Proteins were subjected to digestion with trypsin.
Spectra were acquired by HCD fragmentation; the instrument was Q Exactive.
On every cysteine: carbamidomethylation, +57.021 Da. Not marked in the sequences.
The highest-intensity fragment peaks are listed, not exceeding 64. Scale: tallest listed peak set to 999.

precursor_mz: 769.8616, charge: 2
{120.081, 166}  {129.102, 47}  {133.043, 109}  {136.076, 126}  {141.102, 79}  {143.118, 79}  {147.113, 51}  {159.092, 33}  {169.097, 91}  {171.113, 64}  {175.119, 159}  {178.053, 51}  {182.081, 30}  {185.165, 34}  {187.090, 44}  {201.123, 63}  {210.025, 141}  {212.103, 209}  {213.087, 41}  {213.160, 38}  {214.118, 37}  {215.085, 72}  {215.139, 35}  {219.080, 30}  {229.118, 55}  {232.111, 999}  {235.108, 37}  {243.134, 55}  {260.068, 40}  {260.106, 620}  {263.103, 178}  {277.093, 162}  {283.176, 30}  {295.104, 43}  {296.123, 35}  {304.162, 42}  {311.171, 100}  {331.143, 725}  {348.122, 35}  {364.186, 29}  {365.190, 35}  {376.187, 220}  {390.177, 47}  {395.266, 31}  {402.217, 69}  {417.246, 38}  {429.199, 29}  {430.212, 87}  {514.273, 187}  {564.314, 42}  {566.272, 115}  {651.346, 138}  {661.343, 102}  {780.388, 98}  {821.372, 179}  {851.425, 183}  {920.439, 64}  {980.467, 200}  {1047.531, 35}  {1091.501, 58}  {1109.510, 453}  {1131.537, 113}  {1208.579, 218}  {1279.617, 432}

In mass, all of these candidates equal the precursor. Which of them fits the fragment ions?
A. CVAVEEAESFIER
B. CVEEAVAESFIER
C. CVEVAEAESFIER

A fits best. Tally of matched b and y ions: 14 for A, 9 for B and 10 for C.

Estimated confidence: 0.99
Peak identities: 120.081 (imm. F), 133.043 (a1), 143.118 (internal-VA-CO), 171.113 (internal-VA), 175.119 (y1), 201.123 (internal-VE-CO), 215.139 (internal-IE-CO), 229.118 (internal-VE), 232.111 (a2), 235.108 (internal-SF), 243.134 (internal-IE), 260.106 (b2), 304.162 (y2), 331.143 (b3), 402.217 (a4), 417.246 (y3), 429.199 (internal-AVEE), 430.212 (b4), 564.314 (y4), 651.346 (y5), 780.388 (y6), 851.425 (y7), 980.467 (y8), 1091.501 (y9-H2O), 1109.510 (y9), 1208.579 (y10), 1279.617 (y11)